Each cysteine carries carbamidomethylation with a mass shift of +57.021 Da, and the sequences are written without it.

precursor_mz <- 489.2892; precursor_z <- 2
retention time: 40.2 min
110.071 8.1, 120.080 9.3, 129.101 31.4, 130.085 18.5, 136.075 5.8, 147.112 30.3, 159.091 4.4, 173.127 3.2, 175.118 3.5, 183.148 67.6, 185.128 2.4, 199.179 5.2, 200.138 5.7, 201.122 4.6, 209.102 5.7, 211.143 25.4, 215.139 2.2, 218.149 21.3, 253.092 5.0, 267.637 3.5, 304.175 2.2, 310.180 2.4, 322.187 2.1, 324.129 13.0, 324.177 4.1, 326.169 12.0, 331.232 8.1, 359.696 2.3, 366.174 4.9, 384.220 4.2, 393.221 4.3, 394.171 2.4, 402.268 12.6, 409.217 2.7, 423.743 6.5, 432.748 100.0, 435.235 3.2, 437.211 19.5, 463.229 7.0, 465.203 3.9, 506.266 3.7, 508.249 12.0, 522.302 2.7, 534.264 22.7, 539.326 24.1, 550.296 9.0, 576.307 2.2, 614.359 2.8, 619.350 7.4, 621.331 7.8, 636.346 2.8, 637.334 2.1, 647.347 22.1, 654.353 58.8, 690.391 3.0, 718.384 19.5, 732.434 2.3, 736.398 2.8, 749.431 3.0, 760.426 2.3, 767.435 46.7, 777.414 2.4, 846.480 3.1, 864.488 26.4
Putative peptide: LPIDHALAK, high
Molecular formula: C45H76N12O12 | Calculated mass: 976.5706 Da | Mass error: -6.9 ppm | Matched intensity: 84% | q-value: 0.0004 | Measured neutral mass: 976.564 Da
Marked peaks: {"147.112": "y1", "218.149": "y2", "331.232": "y3", "402.268": "y4", "539.326": "y5", "654.353": "y6", "767.435": "y7", "384.220": "y7^2", "864.488": "y8", "432.748": "y8^2", "211.143": "b2", "576.307": "b5", "647.347": "b6", "324.177": "b6^2", "760.426": "b7", "129.101": "y1-H2O", "130.085": "y1-NH3", "200.138": "y2-H2O", "201.122": "y2-NH3", "522.302": "y5-NH3", "636.346": "y6-H2O", "749.431": "y7-H2O", "846.480": "y8-H2O", "423.743": "y8-H2O^2", "183.148": "a2", "619.350": "a6", "732.434": "a7", "185.128": "int. AL", "209.102": "int. HA", "253.092": "int. DH", "322.187": "int. HAL", "324.129": "int. DHA", "326.169": "int. PID", "366.174": "int. IDH", "393.221": "int. HALA", "437.211": "int. IDHA", "463.229": "int. PIDH", "534.264": "int. PIDHA", "110.071": "imm(H)"}

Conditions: Proteins were cut into peptides with trypsin. Fragmentation by HCD; spectra measured on Orbitrap Exploris 480.